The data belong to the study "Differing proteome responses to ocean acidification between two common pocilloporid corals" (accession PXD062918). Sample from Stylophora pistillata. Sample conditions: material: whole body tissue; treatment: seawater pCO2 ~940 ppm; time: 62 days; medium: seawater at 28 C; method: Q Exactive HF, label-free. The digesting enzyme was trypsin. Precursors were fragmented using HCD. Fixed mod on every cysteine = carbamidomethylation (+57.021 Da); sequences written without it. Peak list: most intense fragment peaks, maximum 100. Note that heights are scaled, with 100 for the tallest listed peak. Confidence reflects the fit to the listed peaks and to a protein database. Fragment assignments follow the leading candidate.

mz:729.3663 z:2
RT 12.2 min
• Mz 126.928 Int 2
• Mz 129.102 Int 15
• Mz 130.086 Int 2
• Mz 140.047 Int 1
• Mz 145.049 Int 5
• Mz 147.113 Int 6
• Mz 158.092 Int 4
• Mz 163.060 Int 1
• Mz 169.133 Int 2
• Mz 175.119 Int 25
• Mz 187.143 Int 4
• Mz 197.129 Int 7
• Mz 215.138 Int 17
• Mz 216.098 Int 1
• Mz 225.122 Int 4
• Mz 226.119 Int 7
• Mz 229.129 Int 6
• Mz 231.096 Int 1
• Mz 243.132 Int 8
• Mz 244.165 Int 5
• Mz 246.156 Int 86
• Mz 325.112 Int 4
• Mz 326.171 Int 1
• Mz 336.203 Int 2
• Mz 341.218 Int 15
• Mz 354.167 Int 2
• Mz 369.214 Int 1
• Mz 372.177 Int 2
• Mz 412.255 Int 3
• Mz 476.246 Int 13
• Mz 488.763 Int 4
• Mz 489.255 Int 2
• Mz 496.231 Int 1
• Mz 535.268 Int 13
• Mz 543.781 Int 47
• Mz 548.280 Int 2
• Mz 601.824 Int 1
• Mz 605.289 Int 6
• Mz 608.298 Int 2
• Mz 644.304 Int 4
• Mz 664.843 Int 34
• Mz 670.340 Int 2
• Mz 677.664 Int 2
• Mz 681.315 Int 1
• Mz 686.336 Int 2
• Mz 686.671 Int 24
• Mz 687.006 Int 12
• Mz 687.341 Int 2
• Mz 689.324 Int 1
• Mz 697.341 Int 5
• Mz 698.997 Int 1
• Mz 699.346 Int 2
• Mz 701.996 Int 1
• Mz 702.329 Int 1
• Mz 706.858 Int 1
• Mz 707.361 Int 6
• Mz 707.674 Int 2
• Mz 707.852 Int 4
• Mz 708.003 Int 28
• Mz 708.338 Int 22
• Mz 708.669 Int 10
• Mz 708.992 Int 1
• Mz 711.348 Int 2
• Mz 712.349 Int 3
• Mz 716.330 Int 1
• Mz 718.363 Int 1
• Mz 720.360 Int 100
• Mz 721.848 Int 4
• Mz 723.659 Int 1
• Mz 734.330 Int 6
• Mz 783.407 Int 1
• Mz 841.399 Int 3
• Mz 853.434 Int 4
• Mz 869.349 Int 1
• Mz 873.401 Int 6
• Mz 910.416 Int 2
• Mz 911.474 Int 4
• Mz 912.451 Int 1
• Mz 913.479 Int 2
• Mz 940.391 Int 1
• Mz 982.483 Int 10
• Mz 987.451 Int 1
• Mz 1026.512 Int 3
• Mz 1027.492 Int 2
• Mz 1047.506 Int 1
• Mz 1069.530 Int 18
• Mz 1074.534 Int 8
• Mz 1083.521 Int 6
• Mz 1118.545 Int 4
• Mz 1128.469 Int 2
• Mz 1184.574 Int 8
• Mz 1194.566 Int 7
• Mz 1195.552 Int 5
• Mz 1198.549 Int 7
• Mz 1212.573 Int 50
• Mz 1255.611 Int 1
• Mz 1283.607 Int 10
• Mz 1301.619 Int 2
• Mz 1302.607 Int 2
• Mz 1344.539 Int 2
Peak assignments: 720.360 (prec-H2O++); 246.156 (y2); 1212.573 (b10); 543.781 (y9++); 664.843 (y11++); 175.119 (y1); 1069.530 (y9-NH3); 215.138 (a2); 476.246 (y4); 535.268 (y9-NH3++); 1283.607 (b11); 982.483 (b8); 1184.574 (a10); 243.132 (b2); 197.129 (internal PV); 1194.566 (b10-H2O); 605.289 (y5); 734.330 (y6); 1083.521 (b9); 873.401 (y7-NH3); 229.129 (y2-NH3); 1195.552 (b10-NH3); 853.434 (b7); 158.092 (y1-NH3); 225.122 (b2-H2O); 608.298 (y10++); 169.133 (internal PV-CO); 372.177 (b3); 354.167 (b3-H2O); 326.171 (internal EPV); 1255.611 (a11); 231.096 (internal ET)
Matches:
- EIEPVREETEAR	firm, 99%
Modified residues: none; Molecular formula: C60H100N18O24; Calculated monoisotopic mass: 1456.7158 Da; Precursor mass error: +1.5 ppm; Cleavages seen: 9 of 11; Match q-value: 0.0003; From protein: Protein enabled-like (ENAH, A0A2B4SEN9); Residues: 316-327; Neutral mass: 1456.718 Da; Residues whose order the peaks leave open: P4-R6